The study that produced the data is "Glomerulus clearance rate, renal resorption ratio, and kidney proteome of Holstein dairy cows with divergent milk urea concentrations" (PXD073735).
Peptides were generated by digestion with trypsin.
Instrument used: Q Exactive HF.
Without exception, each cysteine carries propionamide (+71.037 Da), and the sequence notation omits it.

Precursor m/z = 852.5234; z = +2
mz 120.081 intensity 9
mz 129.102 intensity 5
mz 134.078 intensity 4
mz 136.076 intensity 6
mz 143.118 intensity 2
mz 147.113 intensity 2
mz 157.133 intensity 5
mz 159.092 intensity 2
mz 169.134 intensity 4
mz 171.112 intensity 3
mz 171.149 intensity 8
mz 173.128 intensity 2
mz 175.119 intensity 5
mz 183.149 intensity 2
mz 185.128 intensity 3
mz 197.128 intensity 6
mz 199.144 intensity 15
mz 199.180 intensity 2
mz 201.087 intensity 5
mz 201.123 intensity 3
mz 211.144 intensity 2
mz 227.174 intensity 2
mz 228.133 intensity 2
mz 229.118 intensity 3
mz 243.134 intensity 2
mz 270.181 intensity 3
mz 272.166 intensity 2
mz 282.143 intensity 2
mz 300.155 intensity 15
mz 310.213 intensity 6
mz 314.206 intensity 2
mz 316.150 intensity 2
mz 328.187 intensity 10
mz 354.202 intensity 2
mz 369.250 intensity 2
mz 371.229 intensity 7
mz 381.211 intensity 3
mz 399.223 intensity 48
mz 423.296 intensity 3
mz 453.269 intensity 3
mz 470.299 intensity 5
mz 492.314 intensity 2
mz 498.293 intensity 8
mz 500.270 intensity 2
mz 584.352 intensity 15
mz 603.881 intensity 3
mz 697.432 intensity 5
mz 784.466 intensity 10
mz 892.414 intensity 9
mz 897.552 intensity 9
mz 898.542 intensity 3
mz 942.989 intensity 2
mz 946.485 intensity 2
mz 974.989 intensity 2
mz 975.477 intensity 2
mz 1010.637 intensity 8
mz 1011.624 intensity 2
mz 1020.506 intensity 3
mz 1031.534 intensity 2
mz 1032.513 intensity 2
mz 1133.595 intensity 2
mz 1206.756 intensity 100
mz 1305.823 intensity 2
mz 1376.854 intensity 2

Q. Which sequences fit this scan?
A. VVEAVPVLLSIPGLAAR
Probability correct: 99%

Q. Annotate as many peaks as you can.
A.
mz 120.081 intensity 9 [?]
mz 129.102 intensity 5 [?]
mz 134.078 intensity 4 [?]
mz 136.076 intensity 6 [?]
mz 143.118 intensity 2 [internal AV-CO]
mz 147.113 intensity 2 [?]
mz 157.133 intensity 5 [internal LA-CO]
mz 159.092 intensity 2 [?]
mz 169.134 intensity 4 [internal VP-CO]
mz 171.112 intensity 3 [internal AV]
mz 171.149 intensity 8 [a2]
mz 173.128 intensity 2 [internal LS-CO]
mz 175.119 intensity 5 [y1]
mz 183.149 intensity 2 [internal IP-CO]
mz 185.128 intensity 3 [internal LA]
mz 197.128 intensity 6 [internal VP]
mz 199.144 intensity 15 [b2]
mz 199.180 intensity 2 [internal LL-CO]
mz 201.087 intensity 5 [internal EA]
mz 201.123 intensity 3 [internal LS]
mz 211.144 intensity 2 [internal IP]
mz 227.174 intensity 2 [internal LL]
mz 228.133 intensity 2 [?]
mz 229.118 intensity 3 [internal VE]
mz 243.134 intensity 2 [?]
mz 270.181 intensity 3 [?]
mz 272.166 intensity 2 [?]
mz 282.143 intensity 2 [internal VEA-H2O]
mz 300.155 intensity 15 [internal VEA]
mz 310.213 intensity 6 [internal PVL]
mz 314.206 intensity 2 [internal LLS]
mz 316.150 intensity 2 [?]
mz 328.187 intensity 10 [b3]
mz 354.202 intensity 2 [?]
mz 369.250 intensity 2 [?]
mz 371.229 intensity 7 [a4]
mz 381.211 intensity 3 [b4-H2O]
mz 399.223 intensity 48 [b4]
mz 423.296 intensity 3 [internal PVLL]
mz 453.269 intensity 3 [?]
mz 470.299 intensity 5 [a5]
mz 492.314 intensity 2 [?]
mz 498.293 intensity 8 [b5]
mz 500.270 intensity 2 [?]
mz 584.352 intensity 15 [y6]
mz 603.881 intensity 3 [y12++]
mz 697.432 intensity 5 [y7]
mz 784.466 intensity 10 [y8]
mz 892.414 intensity 9 [?]
mz 897.552 intensity 9 [y9]
mz 898.542 intensity 3 [?]
mz 942.989 intensity 2 [?]
mz 946.485 intensity 2 [?]
mz 974.989 intensity 2 [?]
mz 975.477 intensity 2 [?]
mz 1010.637 intensity 8 [y10]
mz 1011.624 intensity 2 [?]
mz 1020.506 intensity 3 [?]
mz 1031.534 intensity 2 [?]
mz 1032.513 intensity 2 [?]
mz 1133.595 intensity 2 [?]
mz 1206.756 intensity 100 [y12]
mz 1305.823 intensity 2 [y13]
mz 1376.854 intensity 2 [y14]

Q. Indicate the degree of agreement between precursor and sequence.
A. Against the calculated m/z of 852.5245, the error is -1.3 ppm.

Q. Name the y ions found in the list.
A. y1, y6, y7, y8, y9, y10, y12, y13 and y14.

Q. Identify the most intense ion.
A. The peak at m/z 1206.756 is assigned to y12, which represents the last 12 residues (PVLLSIPGLAAR), charge 1+.